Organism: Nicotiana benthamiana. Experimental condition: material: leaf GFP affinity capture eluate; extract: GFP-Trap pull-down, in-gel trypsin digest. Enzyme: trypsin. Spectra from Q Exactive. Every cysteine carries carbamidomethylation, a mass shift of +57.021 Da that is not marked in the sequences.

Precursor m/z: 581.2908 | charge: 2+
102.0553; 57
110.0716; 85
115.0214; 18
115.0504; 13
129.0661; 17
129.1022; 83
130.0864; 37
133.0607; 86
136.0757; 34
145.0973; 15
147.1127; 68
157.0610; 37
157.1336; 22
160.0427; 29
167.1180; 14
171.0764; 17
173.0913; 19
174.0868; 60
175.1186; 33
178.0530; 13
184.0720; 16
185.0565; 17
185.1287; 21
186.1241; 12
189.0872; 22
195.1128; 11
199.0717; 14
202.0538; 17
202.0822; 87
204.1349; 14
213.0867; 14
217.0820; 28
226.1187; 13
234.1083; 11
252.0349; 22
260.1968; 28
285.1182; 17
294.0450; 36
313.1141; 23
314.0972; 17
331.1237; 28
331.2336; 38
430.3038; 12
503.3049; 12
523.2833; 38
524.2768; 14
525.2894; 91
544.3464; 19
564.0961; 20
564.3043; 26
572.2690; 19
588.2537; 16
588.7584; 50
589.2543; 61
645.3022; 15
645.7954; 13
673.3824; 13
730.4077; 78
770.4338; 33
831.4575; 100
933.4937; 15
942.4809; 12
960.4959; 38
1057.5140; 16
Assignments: [(147.11, "y1 +K"), (260.20, "y2 +I"), (331.23, "y3 +A"), (430.30, "y4 +V"), (544.35, "y5 +N"), (673.38, "y6 +E"), (730.41, "y7 +G"), (831.46, "y8 +T"), (960.50, "y9 +E"), (524.28, "y10²⁺ +S"), (202.08, "b2 +NS"), (331.12, "b3 +E"), (129.10, "y1-H2O"), (130.09, "y1-NH3"), (942.48, "y9-H2O"), (184.07, "b2-H2O"), (185.06, "b2-NH3"), (313.11, "b3-H2O"), (314.10, "b3-NH3"), (174.09, "a2"), (102.06, "immonium E")]
Putative peptide: NSETGENVAIK - confident
PTMs: none
Formula: C47H80N14O20
Monoisotopic mass: 1160.5673 Da
Precursor error: -0.2 ppm
Intensity explained: 43%
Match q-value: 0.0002
Measured neutral mass: 1160.567 Da
Residues the ladder does not order: none